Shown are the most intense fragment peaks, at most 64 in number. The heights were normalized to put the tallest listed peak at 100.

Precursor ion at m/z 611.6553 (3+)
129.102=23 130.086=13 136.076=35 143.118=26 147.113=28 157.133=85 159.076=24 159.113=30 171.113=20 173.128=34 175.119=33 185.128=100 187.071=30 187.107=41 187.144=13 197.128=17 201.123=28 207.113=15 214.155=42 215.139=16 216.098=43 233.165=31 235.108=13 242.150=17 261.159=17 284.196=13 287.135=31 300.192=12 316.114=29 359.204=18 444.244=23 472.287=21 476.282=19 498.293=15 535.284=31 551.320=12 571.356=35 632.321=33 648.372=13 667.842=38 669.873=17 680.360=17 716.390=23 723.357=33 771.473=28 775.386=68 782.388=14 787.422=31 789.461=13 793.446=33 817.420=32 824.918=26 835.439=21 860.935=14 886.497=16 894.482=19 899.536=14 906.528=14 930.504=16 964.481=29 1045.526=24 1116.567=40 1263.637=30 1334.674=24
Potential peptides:
* LAVSQAFADLHEYAGIK (0.99)
Precursor mass error: -1.5 ppm
Explained intensity: 58%
Cleavages seen: 13 of 16
What each peak is:
y1+	147.113
y3++	159.113
y5+	551.320
y6+	680.360
y7+	817.420
y8+	930.504
y9+	1045.526
y10+	1116.567
y11+	1263.637
y11++	632.321
y12+	1334.674
y12++	667.842
y14++	775.386
y15++	824.918
b2+	185.128
b3+	284.196
b13++	723.357
y1-H2O+	129.102
y1-NH3+	130.086
y3-NH3+	300.192
a2+	157.133
internal AV-CO	143.118
internal AD-CO	159.076
internal AV	171.113
internal AD	187.071
internal VS	187.107
internal YA-CO	207.113
internal SQ	216.098
internal YA	235.108
internal AGI	242.150
internal SQA	287.135
immonium Y	136.076

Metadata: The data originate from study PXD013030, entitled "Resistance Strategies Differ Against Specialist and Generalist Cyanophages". Conditions of this sample: organism: Synechococcus; treatment: cyanophage infection. Digestion was done with trypsin. Acquisition: HCD on Q Exactive.